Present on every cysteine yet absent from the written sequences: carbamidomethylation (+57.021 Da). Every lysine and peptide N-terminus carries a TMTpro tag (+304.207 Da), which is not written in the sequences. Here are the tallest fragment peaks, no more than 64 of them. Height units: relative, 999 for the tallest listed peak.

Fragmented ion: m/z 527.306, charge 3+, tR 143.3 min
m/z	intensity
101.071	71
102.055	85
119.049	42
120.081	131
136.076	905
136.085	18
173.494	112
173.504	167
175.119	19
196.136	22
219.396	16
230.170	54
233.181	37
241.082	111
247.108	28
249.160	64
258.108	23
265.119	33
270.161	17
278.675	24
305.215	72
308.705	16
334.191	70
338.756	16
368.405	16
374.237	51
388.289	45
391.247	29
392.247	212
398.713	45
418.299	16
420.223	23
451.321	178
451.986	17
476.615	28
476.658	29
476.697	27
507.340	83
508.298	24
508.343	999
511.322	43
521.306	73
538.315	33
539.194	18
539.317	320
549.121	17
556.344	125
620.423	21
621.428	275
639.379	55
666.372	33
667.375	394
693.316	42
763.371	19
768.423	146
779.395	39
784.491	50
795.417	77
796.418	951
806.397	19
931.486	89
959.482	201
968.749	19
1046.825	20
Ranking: {"SFQEYLGK": 0.99}
Bond coverage: 7 of 7
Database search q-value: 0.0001
Source protein: Guanine nucleotide-binding protein-like 1 (Gnl1, P36916)
Species: Mus musculus
Measured neutral mass: 1578.896 Da
Peaks accounted for: y1 at 451.321, y2 at 508.343, y3 at 621.428, y4 at 784.491, b1 at 392.247, b2 at 539.317, b3 at 667.375, b4 at 796.418, b5 at 959.482, b4-NH3 at 779.395, a2 at 511.322, a3 at 639.379, a4 at 768.423, a5 at 931.486, int. QE at 258.108, imm Q at 101.071, imm E at 102.055, imm F at 120.081, imm Y at 136.076, tag ion at 305.215

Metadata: Derived from Mus musculus. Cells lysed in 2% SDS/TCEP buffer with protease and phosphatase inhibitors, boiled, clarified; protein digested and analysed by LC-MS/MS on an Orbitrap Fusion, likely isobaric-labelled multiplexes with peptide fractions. The peptides result from digestion with trypsin. Instrument and fragmentation method: Orbitrap Fusion, HCD.